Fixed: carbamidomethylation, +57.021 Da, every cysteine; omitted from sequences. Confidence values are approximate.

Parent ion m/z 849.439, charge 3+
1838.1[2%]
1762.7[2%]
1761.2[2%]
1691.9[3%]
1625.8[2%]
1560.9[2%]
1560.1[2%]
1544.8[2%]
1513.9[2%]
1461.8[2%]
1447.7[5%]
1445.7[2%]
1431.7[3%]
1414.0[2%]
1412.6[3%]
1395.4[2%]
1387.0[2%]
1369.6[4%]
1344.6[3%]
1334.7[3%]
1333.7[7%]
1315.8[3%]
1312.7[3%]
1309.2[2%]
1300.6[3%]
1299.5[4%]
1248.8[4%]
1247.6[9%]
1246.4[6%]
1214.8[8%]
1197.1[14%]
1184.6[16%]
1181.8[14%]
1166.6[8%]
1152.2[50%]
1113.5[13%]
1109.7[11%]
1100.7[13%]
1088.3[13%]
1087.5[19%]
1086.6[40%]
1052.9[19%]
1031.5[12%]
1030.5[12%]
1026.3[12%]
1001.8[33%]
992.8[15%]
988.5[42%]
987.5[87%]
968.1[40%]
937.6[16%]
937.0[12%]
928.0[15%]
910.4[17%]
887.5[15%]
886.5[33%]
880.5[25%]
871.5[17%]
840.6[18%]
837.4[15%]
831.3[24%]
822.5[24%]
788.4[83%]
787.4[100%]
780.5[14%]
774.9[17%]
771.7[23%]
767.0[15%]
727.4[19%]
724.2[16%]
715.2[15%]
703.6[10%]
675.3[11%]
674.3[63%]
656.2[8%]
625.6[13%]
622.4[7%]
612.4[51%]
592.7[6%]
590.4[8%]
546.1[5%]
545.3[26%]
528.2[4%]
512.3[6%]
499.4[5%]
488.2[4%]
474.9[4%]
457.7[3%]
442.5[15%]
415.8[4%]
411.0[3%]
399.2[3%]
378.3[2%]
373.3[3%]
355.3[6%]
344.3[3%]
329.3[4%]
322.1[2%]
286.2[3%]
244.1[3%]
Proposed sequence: SKIIGIDLGTTNSCVTVLEGDEPK (confidence 99%)
Mods: only the fixed ones
Formula: C108H184N28O40S
Calculated monoisotopic mass: 2545.2945 Da
Intensity explained: 66%
Bonds covered: 19 of 23
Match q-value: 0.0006
Protein: Chaperone protein DnaK (dnaK, A6QHC3)
Location: 2-25
Organism: Staphylococcus aureus
Measured neutral mass: 2545.295 Da
Annotated peaks:
m/z 244.1: y2
m/z 373.3: y3
m/z 488.2: y4
m/z 545.3: y5
m/z 674.3: y6
m/z 787.4: y7
m/z 886.5: y8
m/z 987.5: y9
m/z 1086.6: y10
m/z 1333.7: y12
m/z 1447.7: y13
m/z 724.2: y13^2+
m/z 774.9: y14^2+
m/z 910.4: y17^2+
m/z 968.1: y18^2+
m/z 1052.9: y20^2+
m/z 1109.7: y21^2+
m/z 1166.6: y22^2+
m/z 329.3: b3
m/z 442.5: b4
m/z 499.4: b5
m/z 612.4: b6
m/z 727.4: b7
m/z 840.6: b8
m/z 780.5: b15^2+
m/z 831.3: b16^2+
m/z 937.0: b18^2+
m/z 1001.8: b19^2+
m/z 1030.5: b20^2+
m/z 1152.2: b22^2+
m/z 528.2: y5-NH3
m/z 1100.7: y21-H2O^2+
m/z 871.5: b17-H2O^2+
m/z 928.0: b18-H2O^2+
m/z 992.8: b19-H2O^2+
m/z 880.5: b17^2+ or b9-NH3
m/z 546.1: y5 isotope
m/z 675.3: y6 isotope
m/z 887.5: y8 isotope
m/z 988.5: y9 isotope
m/z 1334.7: y12 isotope

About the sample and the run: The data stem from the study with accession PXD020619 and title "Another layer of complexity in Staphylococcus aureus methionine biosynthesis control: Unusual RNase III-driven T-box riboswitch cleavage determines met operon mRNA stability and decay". The sample is from Staphylococcus aureus subsp. aureus str. Newman. Experimental condition: strain: Newman; material: cells; medium: chemically defined medium without methionine; treatment: methionine addition after methionine deprivation; dose: 10 mM methionine. Protease: trypsin. Expect fragment mass errors of up to 0.5 m/z.